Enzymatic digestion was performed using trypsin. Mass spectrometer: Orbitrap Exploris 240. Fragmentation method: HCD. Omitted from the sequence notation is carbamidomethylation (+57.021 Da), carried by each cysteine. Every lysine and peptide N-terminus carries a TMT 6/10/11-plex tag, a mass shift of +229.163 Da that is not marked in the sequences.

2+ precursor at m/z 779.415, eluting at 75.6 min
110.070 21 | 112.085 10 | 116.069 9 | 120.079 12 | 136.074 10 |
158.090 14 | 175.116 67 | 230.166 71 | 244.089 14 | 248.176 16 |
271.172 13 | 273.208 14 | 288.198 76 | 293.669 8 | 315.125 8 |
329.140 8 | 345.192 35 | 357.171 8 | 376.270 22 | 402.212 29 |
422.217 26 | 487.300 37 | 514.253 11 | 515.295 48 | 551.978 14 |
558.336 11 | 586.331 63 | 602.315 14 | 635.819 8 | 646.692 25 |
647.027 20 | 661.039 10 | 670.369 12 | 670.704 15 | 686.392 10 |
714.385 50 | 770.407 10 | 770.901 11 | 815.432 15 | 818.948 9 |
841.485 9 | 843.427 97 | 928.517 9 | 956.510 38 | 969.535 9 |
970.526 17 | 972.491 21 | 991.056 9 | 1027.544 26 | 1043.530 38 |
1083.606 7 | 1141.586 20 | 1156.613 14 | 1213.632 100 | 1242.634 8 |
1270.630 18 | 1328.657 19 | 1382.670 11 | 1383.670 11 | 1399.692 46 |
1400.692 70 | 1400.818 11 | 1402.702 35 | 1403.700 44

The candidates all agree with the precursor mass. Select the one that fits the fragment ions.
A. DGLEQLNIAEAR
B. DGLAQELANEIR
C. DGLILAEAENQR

B fits best.

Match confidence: very high
Matched peaks: 112.085 (Imm-R-NH3); 158.090 (y1-NH3); 175.116 (y1); 230.166 (intact tag); 244.089 (NE internal); 271.172 (y2-NH3); 288.198 (y2); 315.125 (ANE internal); 329.140 (AQE internal); 345.192 (b1); 357.171 (NEI internal); 402.212 (b2); 487.300 (a3); 514.253 (y4-NH3); 515.295 (b3); 558.336 (a4); 586.331 (b4); 602.315 (y5); 686.392 (a5); 714.385 (b5); 770.407 (precursor-H2O++); 770.901 (precursor-NH3++); 815.432 (a6); 843.427 (b6); 928.517 (a7); 956.510 (b7); 972.491 (y8); 1027.544 (b8); 1043.530 (y9); 1141.586 (b9); 1156.613 (y10); 1213.632 (y11); 1242.634 (a10); 1270.630 (b10)